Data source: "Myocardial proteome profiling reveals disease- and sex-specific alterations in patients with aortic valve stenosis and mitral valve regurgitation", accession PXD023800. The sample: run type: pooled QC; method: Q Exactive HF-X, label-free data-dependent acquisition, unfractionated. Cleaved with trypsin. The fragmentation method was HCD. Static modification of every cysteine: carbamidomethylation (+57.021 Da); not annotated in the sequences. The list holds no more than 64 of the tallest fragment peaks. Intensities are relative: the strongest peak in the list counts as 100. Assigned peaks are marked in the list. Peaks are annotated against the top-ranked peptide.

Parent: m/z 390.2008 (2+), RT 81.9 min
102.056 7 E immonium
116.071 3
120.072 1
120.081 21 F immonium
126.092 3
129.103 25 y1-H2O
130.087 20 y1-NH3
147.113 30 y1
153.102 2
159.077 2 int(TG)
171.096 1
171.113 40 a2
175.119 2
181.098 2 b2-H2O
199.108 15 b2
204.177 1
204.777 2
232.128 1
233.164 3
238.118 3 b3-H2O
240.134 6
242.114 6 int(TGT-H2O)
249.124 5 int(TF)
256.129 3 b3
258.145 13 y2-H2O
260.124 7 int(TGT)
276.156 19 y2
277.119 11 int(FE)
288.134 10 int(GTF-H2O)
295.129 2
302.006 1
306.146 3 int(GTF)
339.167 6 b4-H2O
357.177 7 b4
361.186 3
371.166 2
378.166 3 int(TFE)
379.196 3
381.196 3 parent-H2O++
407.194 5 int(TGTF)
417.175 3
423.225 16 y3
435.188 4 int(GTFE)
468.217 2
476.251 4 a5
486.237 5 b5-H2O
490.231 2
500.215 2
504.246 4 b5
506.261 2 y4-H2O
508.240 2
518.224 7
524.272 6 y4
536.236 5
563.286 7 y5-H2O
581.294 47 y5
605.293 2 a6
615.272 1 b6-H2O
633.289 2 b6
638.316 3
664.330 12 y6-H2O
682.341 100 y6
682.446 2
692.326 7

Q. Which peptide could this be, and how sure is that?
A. PTGTFEK
Reliability: 99%